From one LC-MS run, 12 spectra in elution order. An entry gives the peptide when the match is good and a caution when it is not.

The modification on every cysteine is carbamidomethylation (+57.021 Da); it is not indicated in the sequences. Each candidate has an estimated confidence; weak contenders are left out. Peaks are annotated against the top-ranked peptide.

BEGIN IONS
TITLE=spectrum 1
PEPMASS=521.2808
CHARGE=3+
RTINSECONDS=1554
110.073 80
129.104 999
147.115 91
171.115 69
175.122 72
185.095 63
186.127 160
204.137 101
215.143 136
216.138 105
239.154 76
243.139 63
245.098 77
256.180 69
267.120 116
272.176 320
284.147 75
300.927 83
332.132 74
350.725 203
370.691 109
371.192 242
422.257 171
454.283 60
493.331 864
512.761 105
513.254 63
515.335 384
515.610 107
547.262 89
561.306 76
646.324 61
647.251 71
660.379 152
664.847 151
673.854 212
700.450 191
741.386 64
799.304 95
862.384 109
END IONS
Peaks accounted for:
129.104  y1-H2O
147.115  y1
186.127  y2-H2O
204.137  y2
216.138  b2
350.725  y7²⁺
515.610  parent-NH3³⁺
547.262  b5
664.847  y12-H2O²⁺
673.854  y12²⁺
700.450  y7
862.384  b7
Best hit: KSPM(+15.99)SPW(+31.99)GKPTLGK
Estimated confidence: tentative
Neutral mass: 1560.821 Da

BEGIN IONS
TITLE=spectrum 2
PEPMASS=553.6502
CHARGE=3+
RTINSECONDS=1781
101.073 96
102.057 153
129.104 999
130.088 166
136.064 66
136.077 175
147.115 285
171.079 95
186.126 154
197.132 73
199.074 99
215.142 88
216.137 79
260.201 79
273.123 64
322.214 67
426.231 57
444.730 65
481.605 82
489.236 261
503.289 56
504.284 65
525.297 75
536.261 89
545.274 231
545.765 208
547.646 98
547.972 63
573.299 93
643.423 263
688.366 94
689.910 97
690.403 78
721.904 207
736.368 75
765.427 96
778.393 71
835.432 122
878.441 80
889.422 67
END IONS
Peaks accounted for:
129.104  y1-H2O
130.088  y1-NH3
147.115  y1
216.137  b2
322.214  y6²⁺
481.605  y13³⁺
643.423  y6
689.910  y13-CH4SO²⁺
721.904  y13²⁺
765.427  y14²⁺
Best hit: KSPM(+15.99)SPWGKPTLGKK as its M+1 isotope
Estimated confidence: tentative
Also possible: KSPMSPW(+15.99)GKPTLGKK as its M+1 isotope [doubtful]
Neutral mass: 1657.929 Da (M+1 peak)

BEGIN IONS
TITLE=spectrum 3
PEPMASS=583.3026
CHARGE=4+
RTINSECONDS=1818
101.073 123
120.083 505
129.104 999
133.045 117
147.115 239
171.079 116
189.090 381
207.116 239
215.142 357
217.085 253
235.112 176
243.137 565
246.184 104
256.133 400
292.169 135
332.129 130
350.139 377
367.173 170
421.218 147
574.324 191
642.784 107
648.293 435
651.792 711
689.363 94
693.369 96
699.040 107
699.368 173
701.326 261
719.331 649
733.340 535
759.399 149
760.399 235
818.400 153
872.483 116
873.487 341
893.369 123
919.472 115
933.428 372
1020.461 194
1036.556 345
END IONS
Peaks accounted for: no assignments
Best hit: no confident match
Neutral mass: 2329.181 Da

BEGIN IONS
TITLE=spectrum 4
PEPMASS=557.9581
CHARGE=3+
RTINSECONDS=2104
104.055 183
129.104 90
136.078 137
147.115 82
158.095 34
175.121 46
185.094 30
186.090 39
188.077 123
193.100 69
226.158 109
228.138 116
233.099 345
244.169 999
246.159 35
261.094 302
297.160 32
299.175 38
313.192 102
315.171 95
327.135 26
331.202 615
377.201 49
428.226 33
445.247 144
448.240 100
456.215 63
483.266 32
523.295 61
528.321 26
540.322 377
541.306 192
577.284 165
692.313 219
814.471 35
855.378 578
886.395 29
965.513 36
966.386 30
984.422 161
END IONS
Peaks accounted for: no assignments
Best hit: unknown
Neutral mass: 1670.852 Da

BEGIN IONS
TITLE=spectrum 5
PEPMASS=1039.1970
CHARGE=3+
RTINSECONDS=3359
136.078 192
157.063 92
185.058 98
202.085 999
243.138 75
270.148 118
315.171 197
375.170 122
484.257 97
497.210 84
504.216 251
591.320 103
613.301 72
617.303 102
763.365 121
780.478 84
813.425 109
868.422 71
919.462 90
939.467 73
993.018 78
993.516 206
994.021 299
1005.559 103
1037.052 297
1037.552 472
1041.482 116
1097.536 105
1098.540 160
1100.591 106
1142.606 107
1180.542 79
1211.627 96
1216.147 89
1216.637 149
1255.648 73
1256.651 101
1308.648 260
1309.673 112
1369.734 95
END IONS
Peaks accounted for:
136.078  imm(Y)
315.171  y3-NH3
497.210  b4
591.320  y6
763.365  y8
919.462  y10
1037.052  y20²⁺
1037.552  y20²⁺ isotope
1041.482  b9
1180.542  y12
1216.147  y23²⁺
1256.651  y24-H2O²⁺
Best hit: FGYESVMQVPQVDKIVINM(+15.99)GVGDATSNAK as its M+2 isotope
Estimated confidence: tentative
Also possible: FGYESVMQVPQ(+0.98)VDKIVINM(+15.99)GVGDATSNAK as its M+1 isotope [doubtful]
Neutral mass: 3114.569 Da (M+2 peak)

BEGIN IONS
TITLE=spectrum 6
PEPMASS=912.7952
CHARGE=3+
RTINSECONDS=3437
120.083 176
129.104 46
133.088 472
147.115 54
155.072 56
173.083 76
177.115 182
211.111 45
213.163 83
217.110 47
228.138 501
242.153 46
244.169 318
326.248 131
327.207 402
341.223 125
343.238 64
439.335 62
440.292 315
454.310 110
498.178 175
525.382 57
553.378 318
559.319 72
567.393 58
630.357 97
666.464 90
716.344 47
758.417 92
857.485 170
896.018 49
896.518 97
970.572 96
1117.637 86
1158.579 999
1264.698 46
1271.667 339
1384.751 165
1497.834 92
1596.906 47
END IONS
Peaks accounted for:
120.083  imm(F)
129.104  y1-H2O
147.115  y1
242.153  b3
244.169  y2
341.223  internal IVQ
343.238  y3
559.319  y5
630.357  y6
716.344  b8
758.417  y7
857.485  y8
970.572  y9
1117.637  y10
1264.698  y11
Best hit: GALSMANAGPNTN(+0.98)GSQFFIVQASEVPK
Estimated confidence: leaning
Also possible: GALSMANAGPN(+0.98)TNGSQFFIVQASEVPK [doubtful]
Neutral mass: 2735.364 Da

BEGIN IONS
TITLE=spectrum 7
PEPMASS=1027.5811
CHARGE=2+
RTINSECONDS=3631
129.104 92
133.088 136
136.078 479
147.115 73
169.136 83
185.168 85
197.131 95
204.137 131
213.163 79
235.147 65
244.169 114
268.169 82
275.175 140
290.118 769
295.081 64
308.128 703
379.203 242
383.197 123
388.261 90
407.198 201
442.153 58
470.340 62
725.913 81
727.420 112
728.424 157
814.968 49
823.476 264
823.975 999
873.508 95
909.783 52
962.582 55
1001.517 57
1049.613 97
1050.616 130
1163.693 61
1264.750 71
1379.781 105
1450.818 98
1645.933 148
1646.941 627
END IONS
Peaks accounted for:
129.104  y1-H2O
136.078  imm(Y)
147.115  y1
169.136  internal VP-CO
197.131  internal VP
204.137  y2
268.169  internal PVA
275.175  y3
290.118  b3-H2O
308.128  b3
379.203  a4
383.197  internal PVAD
388.261  y4
407.198  b4
814.968  y16-NH3²⁺
823.476  y16²⁺
823.975  y16²⁺ isotope
962.582  y9
1049.613  y10
1050.616  y10 isotope
1645.933  y16
1646.941  y16 isotope
Best hit: GSYVPVADTISGFKEILAGK as its M+2 isotope
Estimated confidence: fairly confident
Taxon: Brochothrix thermosphacta | Neutral mass: 2053.148 Da (M+2 peak) | Residues whose order the peaks leave open: G1-Y3, P5-I10, G12-I16

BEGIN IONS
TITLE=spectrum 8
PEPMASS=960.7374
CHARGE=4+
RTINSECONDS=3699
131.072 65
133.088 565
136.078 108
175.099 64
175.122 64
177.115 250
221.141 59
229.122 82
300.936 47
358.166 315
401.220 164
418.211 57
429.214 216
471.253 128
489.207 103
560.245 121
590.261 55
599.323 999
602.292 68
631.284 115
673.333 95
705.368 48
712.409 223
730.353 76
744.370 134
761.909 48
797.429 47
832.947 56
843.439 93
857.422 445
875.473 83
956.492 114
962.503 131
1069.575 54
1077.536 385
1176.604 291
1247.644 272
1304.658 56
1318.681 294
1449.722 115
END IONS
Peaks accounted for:
136.078  imm(Y)
175.122  y1
418.211  y4
429.214  y9²⁺
590.261  y6
705.368  b12²⁺
761.909  b13²⁺
797.429  b14²⁺
832.947  b15²⁺
857.422  y9
956.492  y10
1069.575  y11
Best hit: ALQEKHPDVDIYIAALDEGLNEDGYIVPGLGDAGDR as its M+1 isotope
Estimated confidence: tentative
Also possible: ALQEKHPDVDIYIAALDEGLN(+0.98)EDGYIVPGLGDAGDR [doubtful]
Taxon: Brochothrix thermosphacta | Neutral mass: 3838.920 Da (M+1 peak)

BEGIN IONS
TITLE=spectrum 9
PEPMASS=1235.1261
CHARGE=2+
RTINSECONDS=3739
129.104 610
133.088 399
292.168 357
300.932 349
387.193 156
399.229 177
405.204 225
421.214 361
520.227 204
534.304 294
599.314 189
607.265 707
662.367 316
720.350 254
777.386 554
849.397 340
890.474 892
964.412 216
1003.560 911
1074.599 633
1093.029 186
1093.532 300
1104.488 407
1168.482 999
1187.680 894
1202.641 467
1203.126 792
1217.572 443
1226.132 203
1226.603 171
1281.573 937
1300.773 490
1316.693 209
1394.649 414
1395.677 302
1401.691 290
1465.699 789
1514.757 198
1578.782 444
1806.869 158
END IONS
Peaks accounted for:
129.104  y1-H2O
292.168  b2
387.193  y3-H2O
405.204  y3
421.214  b3
520.227  y4
534.304  b4
607.265  y5
662.367  b5
720.350  y6
777.386  b6
849.397  y7
890.474  b7
964.412  y8
1003.560  b8
1074.599  b9
1104.488  y10-CH4SO
1168.482  y10
1187.680  b10
1217.572  y11-CH4SO
1226.132  parent-NH3²⁺
1281.573  y11
1300.773  b11
1394.649  y12
1401.691  y13-CH4SO
1465.699  y13
1578.782  y14
1806.869  y16
Best hit: YKELQDIIAILGM(+15.99)DEISDEEK as its M+1 isotope
Estimated confidence: confident
Taxon: Brochothrix thermosphacta | Neutral mass: 2468.238 Da (M+1 peak) | Residues whose order the peaks leave open: Y1-K2, G12-M13, E19-K21

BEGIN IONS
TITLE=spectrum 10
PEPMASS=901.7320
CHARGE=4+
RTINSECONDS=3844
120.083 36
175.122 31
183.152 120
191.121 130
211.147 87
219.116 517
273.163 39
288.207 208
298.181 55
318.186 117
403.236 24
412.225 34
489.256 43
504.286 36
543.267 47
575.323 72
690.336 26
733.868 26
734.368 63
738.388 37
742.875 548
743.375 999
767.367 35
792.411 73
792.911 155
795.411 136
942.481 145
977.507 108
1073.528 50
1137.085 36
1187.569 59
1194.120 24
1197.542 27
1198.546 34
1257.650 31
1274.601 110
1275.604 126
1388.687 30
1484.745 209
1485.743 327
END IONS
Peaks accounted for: no assignments
Best hit: no confident match
Neutral mass: 3602.899 Da

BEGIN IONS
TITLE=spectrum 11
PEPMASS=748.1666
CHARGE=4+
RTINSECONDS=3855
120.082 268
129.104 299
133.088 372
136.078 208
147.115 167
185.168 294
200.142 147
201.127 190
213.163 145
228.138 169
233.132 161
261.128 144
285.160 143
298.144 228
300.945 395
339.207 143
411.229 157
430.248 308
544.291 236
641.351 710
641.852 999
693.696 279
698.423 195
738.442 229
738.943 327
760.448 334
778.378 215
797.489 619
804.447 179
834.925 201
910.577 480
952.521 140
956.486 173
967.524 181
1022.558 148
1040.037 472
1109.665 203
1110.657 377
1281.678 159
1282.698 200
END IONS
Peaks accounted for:
120.082  imm(F)
136.078  imm(Y)
298.144  internal PAE
411.229  internal IPAE
430.248  y4
544.291  y5
693.696  y18³⁺
698.423  b6
778.378  y13²⁺
797.489  b7
804.447  y7
834.925  y14²⁺
910.577  b8
967.524  y8
1040.037  y18²⁺
Best hit: KLVIDEVIPAELLDDETKYFINPTGR as its M+1 isotope
Estimated confidence: fairly confident
Taxon: Brochothrix thermosphacta | Neutral mass: 2988.637 Da (M+1 peak) | Residues whose order the peaks leave open: K1-E6, P9-L12, D14-K18, F20-I21, P23-R26

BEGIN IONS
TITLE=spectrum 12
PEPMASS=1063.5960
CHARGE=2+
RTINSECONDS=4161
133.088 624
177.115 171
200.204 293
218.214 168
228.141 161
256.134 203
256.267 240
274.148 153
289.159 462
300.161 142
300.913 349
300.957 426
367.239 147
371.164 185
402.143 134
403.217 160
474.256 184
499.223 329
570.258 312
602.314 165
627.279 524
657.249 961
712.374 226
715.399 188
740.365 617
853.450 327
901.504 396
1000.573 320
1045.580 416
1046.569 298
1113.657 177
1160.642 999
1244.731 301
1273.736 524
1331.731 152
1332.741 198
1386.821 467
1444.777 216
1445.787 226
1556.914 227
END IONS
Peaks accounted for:
228.141  a2
256.134  b2
371.164  b3
499.223  b4
570.258  b5
627.279  b6
712.374  a7
740.365  b7
853.450  b8
1045.580  b10-H2O
1046.569  b10-NH3
1160.642  y10
1273.736  y11
1386.821  y12
1556.914  y14
Best hit: (+26.02)-TQDQAGLIIPVVISVFEDR
Estimated confidence: tentative
Neutral mass: 2125.177 Da

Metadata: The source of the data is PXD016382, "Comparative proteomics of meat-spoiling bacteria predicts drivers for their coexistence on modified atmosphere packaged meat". Conditions of this sample: material: bacterial cells; medium: meat simulation medium; time: exponential growth phase. The sample was digested using trypsin. Acquisition details: instrument Q Exactive HF-X, fragmentation HCD.